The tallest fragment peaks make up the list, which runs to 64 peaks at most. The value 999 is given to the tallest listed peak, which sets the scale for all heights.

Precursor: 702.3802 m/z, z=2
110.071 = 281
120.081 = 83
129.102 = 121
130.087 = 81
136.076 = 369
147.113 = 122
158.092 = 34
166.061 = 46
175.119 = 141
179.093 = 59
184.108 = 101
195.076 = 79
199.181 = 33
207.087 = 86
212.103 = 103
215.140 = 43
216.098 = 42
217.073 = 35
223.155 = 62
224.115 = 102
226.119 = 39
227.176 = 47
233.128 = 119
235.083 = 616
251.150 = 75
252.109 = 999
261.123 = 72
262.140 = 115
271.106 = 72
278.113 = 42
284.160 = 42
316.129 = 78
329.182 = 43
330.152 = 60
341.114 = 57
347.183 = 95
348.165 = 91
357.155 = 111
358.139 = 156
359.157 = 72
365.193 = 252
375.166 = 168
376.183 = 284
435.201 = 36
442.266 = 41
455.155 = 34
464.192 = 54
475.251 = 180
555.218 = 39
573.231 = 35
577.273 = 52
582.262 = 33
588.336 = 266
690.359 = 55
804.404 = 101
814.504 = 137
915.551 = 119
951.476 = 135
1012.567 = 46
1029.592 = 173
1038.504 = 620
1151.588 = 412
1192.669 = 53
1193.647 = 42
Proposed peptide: NPYNTLILVNDK (confidence 99%)
Explained intensity: 35%; Bond coverage: 9 of 11; From protein: Aliphatic amidase (amiE, O25067); Position in protein: 113-124; Species: Helicobacter pylori; Precursor neutral mass: 1402.746 Da; Order not fixed by the main ion series: N1-P2
Peak annotations: y(1)-H2O = 129.102, y(1)-NH3 = 130.087, immonium Y = 136.076, y(1) = 147.113, a(2) = 184.108, b(2)-NH3 = 195.076, b(2) = 212.103, y(2) = 262.140, internal NTL = 329.182, b(3)-H2O = 357.155, b(3)-NH3 = 358.139, y(3)-NH3 = 359.157, b(3) = 375.166, y(3) = 376.183, internal NTLI = 442.266, y(4) = 475.251, b(5)-NH3 = 573.231, y(5) = 588.336, y(7) = 814.504, y(8) = 915.551, y(9)-NH3 = 1012.567, y(9) = 1029.592

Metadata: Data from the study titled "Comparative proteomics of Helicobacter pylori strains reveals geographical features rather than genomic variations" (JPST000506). The sample: organism: Helicobacter pylori. Enzymatic digestion was performed using trypsin.